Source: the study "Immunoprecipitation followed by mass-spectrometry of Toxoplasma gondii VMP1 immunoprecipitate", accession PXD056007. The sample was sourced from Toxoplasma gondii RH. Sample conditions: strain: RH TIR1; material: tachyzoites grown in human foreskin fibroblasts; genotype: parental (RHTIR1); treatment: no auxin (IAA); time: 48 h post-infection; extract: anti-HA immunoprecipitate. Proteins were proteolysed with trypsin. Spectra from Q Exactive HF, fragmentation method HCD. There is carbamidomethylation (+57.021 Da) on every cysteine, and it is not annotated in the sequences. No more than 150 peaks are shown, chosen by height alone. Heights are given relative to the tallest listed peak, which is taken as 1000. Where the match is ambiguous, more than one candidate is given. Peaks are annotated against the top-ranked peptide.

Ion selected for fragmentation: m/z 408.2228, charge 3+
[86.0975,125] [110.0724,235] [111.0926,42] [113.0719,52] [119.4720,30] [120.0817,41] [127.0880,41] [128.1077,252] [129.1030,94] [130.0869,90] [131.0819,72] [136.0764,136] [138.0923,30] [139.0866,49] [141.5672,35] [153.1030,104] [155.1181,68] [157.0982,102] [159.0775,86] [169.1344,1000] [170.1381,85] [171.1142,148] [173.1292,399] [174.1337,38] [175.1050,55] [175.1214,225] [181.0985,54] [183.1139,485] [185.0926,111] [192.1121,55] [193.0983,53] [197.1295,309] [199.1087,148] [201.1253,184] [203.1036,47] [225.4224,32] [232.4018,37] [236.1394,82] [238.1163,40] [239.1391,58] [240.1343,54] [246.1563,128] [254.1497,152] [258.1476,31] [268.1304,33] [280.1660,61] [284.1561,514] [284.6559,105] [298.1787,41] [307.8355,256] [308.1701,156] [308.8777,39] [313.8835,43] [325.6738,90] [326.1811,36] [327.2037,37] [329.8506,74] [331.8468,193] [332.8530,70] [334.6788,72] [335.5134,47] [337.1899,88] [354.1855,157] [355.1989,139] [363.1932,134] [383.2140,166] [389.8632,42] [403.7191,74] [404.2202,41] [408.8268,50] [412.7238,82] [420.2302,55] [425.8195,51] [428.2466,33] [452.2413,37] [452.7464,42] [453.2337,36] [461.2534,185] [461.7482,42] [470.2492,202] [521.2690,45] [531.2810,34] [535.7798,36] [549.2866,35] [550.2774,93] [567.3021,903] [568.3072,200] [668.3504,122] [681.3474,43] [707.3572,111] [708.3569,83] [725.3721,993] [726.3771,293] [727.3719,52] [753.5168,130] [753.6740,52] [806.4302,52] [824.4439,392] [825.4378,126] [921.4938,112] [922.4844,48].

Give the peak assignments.
110.0724 Imm-H; 129.1030 VG-CO internal; 131.0819 GT-CO internal; 157.0982 VG internal; 159.0775 GT internal; 169.1344 PV-CO internal; 170.1381 PV-CO internal M+1; 171.1142 TP-CO internal; 173.1292 a2; 174.1337 a2 M+1; 175.1214 y1; 181.0985 TP-H2O internal; 183.1139 b2-H2O; 185.0926 PS internal; 192.1121 y3++; 197.1295 PV internal; 199.1087 TP internal; 201.1253 b2; 203.1036 TT internal; 240.1343 VGT-H2O internal; 246.1563 y2; 254.1497 PVG internal; 258.1476 VGT internal; 280.1660 TPV-H2O internal; 284.1561 y5++; 284.6559 y5++ M+1; 298.1787 TPV internal; 307.8355 y9+++; 308.1701 y9+++ M+1; 325.6738 y6-H2O++; 334.6788 y6++; 354.1855 y7-H2O++; 355.1989 TPVG internal; 363.1932 y7++; 383.2140 y3; 403.7191 y8-H2O++; 404.2202 y8-H2O++ M+1; 412.7238 y8++; 452.2413 y4-H2O; 461.2534 y9++; 470.2492 y4; 549.2866 y5-H2O; 550.2774 y5-NH3; 567.3021 y5; 568.3072 y5 M+1; 668.3504 y6; 707.3572 y7-H2O; 708.3569 y7-H2O M+1; 725.3721 y7; 726.3771 y7 M+1; 806.4302 y8-H2O; 824.4439 y8; 921.4938 y9

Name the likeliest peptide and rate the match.
VTTPVGTPSHAR, 99%